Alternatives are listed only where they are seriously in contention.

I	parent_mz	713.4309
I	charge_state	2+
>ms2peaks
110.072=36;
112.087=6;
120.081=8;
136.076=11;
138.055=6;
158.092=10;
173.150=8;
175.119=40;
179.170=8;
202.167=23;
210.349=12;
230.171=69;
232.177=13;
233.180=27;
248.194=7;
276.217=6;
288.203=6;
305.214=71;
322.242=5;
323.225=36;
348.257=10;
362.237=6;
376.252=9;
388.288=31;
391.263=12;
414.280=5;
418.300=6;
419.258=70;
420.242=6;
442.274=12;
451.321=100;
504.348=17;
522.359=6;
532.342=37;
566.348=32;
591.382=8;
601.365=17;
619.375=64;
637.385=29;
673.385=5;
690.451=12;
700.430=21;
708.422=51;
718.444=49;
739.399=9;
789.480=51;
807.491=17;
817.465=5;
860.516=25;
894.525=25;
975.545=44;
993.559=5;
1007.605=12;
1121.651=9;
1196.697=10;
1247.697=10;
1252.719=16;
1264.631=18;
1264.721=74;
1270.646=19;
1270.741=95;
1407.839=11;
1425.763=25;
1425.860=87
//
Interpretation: (tmtpro)-NLSVAADK(tmtpro)
Estimated probability: 0.99
Other possibilities: none
Molecular formula: C50[13C]14H110N12[15N]4O19
Calculated monoisotopic mass: 1424.8484 Da
Matched intensity: 54%
Bond coverage: 7 of 7
Labelled peaks: 305.214 -> intact tag, 391.263 -> a1, 419.258 -> b1, 451.321 -> y1, 504.348 -> a2, 532.342 -> b2, 566.348 -> y2, 591.382 -> a3, 601.365 -> b3-18, 619.375 -> b3, 637.385 -> y3, 690.451 -> a4, 700.430 -> b4-18, 708.422 -> y4, 718.444 -> b4, 789.480 -> b5, 807.491 -> y5, 860.516 -> b6, 894.525 -> y6, 975.545 -> b7, 1007.605 -> y7, 1425.860 -> precursor

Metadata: Organism(s): Homo sapiens. Digestion was done with trypsin. Instrument for these spectra: Q Exactive HF-X. Fragment peaks have been charge-reduced to 1+ wherever their charge could be determined.